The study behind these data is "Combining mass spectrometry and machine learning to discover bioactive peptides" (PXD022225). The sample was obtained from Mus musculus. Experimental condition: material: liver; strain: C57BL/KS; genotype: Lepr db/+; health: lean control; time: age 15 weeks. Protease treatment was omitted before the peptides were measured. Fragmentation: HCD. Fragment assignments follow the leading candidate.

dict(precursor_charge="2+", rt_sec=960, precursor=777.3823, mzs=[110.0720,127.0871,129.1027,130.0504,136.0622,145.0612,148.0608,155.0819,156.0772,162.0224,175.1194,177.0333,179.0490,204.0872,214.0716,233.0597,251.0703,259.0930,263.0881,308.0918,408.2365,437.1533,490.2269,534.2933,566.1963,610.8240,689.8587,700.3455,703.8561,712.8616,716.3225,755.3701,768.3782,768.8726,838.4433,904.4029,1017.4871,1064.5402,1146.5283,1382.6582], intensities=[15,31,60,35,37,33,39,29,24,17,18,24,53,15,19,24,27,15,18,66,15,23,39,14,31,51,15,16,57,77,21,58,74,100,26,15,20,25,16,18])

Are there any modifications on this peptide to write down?
None to report.

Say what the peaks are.
148.0608  y1
490.2269  y4
716.3225  y6
904.4029  y8
1017.4871  y9
1146.5283  y10
700.3455  y12 2+
155.0819  b2
408.2365  b4
838.4433  b8
1064.5402  b10
610.8240  b11 2+
703.8561  b13 2+
130.0504  y1-H2O
259.0930  y2-H2O
1382.6582  y12-NH3
127.0871  a2
768.3782  prec-H2O 2+
768.8726  prec-NH3 2+

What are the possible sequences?
GPPRELSTPERGEE
Reliability: secure, 99%
Other possibilities: nothing close

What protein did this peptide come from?
Testis-expressed protein 264 homolog (Tex264, E9Q137), residues 296 to 309.